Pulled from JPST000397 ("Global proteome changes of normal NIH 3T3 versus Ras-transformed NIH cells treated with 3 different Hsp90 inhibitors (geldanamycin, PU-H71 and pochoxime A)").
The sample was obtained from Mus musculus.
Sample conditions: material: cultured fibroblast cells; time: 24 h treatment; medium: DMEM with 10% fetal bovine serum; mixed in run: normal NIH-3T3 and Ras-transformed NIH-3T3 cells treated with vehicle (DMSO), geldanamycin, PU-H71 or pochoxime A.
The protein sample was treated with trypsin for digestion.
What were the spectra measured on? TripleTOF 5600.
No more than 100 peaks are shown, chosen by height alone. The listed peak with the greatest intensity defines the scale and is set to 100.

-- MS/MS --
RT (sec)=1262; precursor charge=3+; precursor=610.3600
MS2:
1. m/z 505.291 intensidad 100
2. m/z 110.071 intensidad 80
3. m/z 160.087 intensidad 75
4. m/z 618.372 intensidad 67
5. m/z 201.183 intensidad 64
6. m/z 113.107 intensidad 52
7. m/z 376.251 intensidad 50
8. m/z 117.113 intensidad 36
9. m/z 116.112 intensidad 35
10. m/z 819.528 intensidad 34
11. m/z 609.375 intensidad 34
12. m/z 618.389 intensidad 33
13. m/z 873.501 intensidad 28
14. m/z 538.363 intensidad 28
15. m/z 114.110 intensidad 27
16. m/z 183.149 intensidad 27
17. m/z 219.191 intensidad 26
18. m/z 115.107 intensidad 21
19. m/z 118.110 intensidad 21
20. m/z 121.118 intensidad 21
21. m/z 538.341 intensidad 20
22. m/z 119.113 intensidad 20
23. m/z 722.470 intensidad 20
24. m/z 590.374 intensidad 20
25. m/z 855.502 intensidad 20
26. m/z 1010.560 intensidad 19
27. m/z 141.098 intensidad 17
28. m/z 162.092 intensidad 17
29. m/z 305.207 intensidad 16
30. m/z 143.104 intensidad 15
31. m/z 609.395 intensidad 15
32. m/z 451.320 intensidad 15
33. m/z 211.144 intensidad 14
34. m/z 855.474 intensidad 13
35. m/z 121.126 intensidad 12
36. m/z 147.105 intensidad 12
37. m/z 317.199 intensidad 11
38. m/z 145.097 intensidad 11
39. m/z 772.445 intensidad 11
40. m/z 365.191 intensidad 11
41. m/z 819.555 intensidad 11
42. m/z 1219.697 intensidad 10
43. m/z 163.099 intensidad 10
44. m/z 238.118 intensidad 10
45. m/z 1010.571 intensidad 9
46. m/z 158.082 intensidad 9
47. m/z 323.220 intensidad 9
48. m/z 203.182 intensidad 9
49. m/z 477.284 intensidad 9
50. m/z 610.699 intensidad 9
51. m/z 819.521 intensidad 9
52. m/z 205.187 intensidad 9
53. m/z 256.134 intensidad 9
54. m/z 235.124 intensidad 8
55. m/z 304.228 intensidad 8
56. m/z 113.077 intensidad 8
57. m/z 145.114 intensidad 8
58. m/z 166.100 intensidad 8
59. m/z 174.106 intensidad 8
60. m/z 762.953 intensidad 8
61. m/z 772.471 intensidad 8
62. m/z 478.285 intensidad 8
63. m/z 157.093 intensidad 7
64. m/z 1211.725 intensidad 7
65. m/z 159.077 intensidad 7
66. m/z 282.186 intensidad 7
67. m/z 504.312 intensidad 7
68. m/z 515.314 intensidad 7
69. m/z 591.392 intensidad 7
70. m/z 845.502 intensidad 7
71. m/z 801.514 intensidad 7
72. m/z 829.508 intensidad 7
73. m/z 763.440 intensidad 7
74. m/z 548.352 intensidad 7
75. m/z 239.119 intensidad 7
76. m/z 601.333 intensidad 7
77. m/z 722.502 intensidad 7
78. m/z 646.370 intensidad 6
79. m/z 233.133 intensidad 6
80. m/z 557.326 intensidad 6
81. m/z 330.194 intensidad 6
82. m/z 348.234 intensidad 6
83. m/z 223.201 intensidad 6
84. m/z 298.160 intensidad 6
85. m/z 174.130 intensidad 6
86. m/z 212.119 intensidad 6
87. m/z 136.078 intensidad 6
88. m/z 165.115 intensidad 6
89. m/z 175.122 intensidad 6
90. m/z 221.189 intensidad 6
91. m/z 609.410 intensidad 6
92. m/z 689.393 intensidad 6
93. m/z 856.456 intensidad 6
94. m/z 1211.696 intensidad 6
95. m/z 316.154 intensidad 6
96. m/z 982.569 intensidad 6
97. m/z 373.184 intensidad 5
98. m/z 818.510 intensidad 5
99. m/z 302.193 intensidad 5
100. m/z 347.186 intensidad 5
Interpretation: [+304.2054]-AELPGTHPLASK[+304.2054]
Chance of being right: 99%
Elemental formula: C68[13C]14H137N21[15N]2O23 | Precursor mass error: -4.7 ppm | Share of listed intensity explained: 44% | Bond coverage: 9 of 11 | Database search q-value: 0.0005
Peak labels: 451.320 y1 | 538.341 y2 | 722.470 y4 | 819.521 y5 | 1211.696 y9 | 376.251 b1 | 505.291 b2 | 618.372 b3 | 772.445 b5 | 873.501 b6 | 1010.560 b7 | 646.370 b10(2+) | 801.514 y5-H2O | 855.474 b6-H2O | 590.374 a3 | 845.502 a6 | 110.071 immonium H | 113.107 tag reporter | 114.110 tag reporter | 115.107 tag reporter | 116.112 tag reporter | 117.113 tag reporter | 118.110 tag reporter | 119.113 tag reporter | 121.118 tag reporter